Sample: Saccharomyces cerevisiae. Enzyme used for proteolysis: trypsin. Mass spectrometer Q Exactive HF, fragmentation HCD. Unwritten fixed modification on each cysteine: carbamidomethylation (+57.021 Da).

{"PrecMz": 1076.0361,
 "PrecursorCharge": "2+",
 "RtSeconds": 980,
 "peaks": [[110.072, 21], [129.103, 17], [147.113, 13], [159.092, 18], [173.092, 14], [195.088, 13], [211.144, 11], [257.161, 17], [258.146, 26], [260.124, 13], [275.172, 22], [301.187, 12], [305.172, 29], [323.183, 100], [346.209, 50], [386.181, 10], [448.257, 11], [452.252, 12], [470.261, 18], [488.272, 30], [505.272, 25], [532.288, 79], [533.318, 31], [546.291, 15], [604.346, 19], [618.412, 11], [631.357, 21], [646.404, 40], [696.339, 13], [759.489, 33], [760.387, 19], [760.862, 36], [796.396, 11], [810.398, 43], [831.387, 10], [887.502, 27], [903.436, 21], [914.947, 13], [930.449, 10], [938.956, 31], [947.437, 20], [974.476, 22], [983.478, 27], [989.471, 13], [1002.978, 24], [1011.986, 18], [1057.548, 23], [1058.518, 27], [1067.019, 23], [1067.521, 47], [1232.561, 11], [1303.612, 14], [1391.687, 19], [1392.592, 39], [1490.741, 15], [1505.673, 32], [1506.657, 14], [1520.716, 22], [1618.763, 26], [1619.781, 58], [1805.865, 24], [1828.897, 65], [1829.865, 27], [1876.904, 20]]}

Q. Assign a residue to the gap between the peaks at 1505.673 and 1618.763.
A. Measured gap 113.090 versus residue mass 113.084: a match to leucine or isoleucine (L/I).

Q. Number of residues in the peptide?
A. Residues: 18.

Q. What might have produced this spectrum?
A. KGHPIIICNENDEVWAQK (confidence 99%)

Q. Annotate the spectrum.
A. 147.11 is y1, 275.17 is y2, 346.21 is y3, 532.29 is y4, 631.36 is y5, 989.47 is y8, 1232.56 is y10, 1392.59 is y11, 1505.67 is y12, 1618.76 is y13, 1828.90 is y15, 914.95 is y15++, 983.48 is y16++, 1011.99 is y17++, 323.18 is b3, 533.32 is b5, 646.40 is b6, 759.49 is b7, 1391.69 is b12, 696.34 is b12++, 1520.72 is b13, 760.86 is b13++, 1619.78 is b14, 810.40 is b14++, 1805.87 is b15, 903.44 is b15++, 1876.90 is b16, 938.96 is b16++, 1002.98 is b17++, 129.10 is y1-H2O, 257.16 is y2-H2O, 258.15 is y2-NH3, 974.48 is y16-H2O++, 305.17 is b3-H2O, 930.45 is b16-NH3++, 618.41 is a6, 1067.52 is precursor-NH3++, 195.09 is int GH, 211.14 is int PI, 386.18 is int WAQ, 110.07 is imm. H, 159.09 is imm. W

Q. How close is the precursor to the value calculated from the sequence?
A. With a calculated m/z of 1076.0362, the error comes to -0.1 ppm.

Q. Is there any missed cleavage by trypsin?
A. 1, C-terminal to K1.

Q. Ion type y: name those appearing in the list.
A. y1, y2, y3, y4, y5, y8, y10, y11, y12, y13, y15, y16 and y17.